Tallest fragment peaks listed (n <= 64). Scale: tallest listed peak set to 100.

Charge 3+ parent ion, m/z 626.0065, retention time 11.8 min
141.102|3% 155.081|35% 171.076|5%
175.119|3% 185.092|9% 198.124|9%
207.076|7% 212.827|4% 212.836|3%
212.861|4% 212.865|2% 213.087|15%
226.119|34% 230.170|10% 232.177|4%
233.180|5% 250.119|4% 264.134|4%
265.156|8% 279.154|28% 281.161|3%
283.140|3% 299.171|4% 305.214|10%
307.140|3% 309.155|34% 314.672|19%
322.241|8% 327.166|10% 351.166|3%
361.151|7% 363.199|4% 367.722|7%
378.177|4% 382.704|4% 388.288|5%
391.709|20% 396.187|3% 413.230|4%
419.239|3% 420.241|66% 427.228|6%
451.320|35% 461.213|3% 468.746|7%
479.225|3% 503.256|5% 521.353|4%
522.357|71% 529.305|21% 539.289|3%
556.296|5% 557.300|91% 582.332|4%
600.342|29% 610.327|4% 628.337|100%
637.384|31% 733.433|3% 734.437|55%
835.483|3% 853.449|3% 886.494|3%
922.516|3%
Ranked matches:
* [TMTpro]-DHAPGATSTPDAK[TMTpro] | 0.99
Modifications: a TMTpro tag on the N-terminus and a TMTpro tag on K13
Backbone bonds with an ion: 12 of 12
Species: Rattus norvegicus
Observed mass: 1874.998 Da
Order not shown by the fragments: none
Peak assignments: 451.320 = y1, 522.357 = y2, 637.384 = y3, 734.437 = y4, 367.722 = y4++, 835.483 = y5, 922.516 = y6, 420.241 = b1, 557.300 = b2, 279.154 = b2++, 628.337 = b3, 314.672 = b3++, 363.199 = b4++, 391.709 = b5++, 853.449 = b6, 427.228 = b6++, 539.289 = b2-H2O, 610.327 = b3-H2O, 382.704 = b5-H2O++, 468.746 = b7-H2O++, 529.305 = a2, 600.342 = a3, 155.081 = internal PG, 185.092 = internal PD-CO, 213.087 = internal PD, 226.119 = internal APG, 327.166 = internal PGAT, 305.214 = cleaved tag

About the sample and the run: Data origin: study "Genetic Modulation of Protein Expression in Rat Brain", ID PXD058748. The sample analysed here came from Rattus norvegicus. Recorded for this sample: material: whole brain. Protease used: trypsin. The fragmentation method was HCD, and the measurements were made on Orbitrap Fusion.